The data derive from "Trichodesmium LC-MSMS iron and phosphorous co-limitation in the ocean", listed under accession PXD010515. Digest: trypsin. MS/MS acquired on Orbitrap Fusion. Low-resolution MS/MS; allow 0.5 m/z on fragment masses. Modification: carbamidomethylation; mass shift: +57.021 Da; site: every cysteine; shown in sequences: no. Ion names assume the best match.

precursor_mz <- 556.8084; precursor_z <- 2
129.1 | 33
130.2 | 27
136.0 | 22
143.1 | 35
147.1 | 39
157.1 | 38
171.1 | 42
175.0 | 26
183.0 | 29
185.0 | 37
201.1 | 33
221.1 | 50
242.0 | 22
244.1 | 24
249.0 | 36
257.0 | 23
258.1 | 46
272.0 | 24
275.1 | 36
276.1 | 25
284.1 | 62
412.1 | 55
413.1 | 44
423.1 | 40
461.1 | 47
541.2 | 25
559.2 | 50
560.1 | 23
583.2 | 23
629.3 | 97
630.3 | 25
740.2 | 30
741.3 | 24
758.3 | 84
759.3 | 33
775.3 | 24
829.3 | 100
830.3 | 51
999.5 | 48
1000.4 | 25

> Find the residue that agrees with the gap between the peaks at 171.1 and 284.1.
The match is leucine or isoleucine (L/I): gap 113.0, residue mass 113.1.

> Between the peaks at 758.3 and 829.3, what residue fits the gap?
gap=71.0; residue=alanine (A); residue mass=71.0

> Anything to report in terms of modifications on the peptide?
The answer is no.

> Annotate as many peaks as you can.
y1 (147.1), y2 (275.1), y3 (461.1), y5 (629.3), y6 (758.3), y7 (829.3), y9 (999.5), b2 (171.1), b3 (284.1), y2-18 (257.0), y4-17 (541.2), a2 (143.1), y5 isotope (630.3), y6 isotope (759.3), y7 isotope (830.3), y9 isotope (1000.4)

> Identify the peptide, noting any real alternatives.
LGLAEAPWQK
Confidence: firm
Lower-ranked matches: -

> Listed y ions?
y1, y2, y3, y5, y6, y7 and y9.